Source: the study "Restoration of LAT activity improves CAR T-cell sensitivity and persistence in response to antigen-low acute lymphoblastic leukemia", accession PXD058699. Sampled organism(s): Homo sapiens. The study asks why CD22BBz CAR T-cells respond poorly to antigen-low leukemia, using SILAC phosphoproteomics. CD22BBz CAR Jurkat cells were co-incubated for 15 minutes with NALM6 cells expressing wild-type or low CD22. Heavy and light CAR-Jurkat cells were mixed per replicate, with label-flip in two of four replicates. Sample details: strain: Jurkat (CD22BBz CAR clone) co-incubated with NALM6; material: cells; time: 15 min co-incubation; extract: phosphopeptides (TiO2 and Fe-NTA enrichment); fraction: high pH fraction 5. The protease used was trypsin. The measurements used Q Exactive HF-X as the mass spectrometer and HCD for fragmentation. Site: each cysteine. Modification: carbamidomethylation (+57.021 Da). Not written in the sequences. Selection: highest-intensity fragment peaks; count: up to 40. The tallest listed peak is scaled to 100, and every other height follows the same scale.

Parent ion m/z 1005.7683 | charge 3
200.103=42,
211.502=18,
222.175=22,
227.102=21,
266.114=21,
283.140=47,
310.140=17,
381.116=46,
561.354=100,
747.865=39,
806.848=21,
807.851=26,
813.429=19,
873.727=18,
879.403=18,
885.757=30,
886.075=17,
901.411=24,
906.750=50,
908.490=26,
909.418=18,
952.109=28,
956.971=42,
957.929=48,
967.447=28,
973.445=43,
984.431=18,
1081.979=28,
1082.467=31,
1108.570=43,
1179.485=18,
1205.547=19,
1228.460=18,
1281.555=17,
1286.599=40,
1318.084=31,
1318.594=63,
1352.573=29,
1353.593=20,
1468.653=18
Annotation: y_2 = 222.175 | y_5 = 561.354 | y_10 = 1108.570 | y_19^2+ = 1081.979 | y_23^2+ = 1318.084 | b_2 = 200.103 | b_3 = 381.116 | b_3-H3PO4 = 283.140 | parent-CH4SO^3+ = 984.431 | y_23^2+ M+1 = 1318.594
Matches: {"AQT[Phospho]PENK[Label:2H(4)]PGHM[Oxidation]EQDEDSCTAQPELAK[Label:2H(4)]": "60%"}